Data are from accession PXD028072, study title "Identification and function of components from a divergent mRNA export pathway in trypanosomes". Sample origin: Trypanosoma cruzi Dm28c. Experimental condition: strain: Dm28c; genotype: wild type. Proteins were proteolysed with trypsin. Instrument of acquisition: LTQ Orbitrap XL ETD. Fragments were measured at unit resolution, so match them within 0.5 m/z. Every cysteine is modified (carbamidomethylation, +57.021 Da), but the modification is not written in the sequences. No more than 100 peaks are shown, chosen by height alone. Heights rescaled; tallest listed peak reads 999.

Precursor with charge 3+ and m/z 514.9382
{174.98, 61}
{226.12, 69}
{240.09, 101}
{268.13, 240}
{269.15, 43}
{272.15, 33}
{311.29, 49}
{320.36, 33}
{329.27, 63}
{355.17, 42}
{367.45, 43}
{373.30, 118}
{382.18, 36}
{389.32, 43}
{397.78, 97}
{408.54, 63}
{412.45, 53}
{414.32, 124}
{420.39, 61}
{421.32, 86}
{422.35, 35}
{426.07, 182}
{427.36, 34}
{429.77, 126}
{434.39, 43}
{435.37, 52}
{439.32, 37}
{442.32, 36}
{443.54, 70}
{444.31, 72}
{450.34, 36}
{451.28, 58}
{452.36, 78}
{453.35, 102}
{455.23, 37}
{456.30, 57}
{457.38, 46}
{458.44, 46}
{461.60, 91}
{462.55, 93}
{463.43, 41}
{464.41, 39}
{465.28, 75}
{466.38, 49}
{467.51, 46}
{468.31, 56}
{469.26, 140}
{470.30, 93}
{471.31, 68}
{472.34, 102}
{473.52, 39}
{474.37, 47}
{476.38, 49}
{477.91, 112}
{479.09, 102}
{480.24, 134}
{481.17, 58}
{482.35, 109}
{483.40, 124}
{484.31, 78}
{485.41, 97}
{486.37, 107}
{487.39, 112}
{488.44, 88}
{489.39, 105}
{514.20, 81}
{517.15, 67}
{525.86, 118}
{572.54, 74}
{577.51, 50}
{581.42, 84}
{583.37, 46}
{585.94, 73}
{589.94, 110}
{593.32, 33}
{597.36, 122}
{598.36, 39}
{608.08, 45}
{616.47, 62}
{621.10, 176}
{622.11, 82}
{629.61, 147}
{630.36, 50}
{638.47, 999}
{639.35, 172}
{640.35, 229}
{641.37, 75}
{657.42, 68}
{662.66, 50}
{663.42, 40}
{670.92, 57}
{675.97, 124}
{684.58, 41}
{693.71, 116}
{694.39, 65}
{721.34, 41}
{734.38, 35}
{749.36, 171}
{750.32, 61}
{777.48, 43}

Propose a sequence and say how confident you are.
(-17.03)-QRPQQQHGARPTR (near certain)

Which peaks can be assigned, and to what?
373.30,y3+
657.42,y6+
397.78,y7++
461.60,y8++
525.86,y9++
589.94,y10++
638.47,y11++
268.13,b2+
749.36,b6+
472.34,b8++
240.09,a2+
750.32,b6+ isotope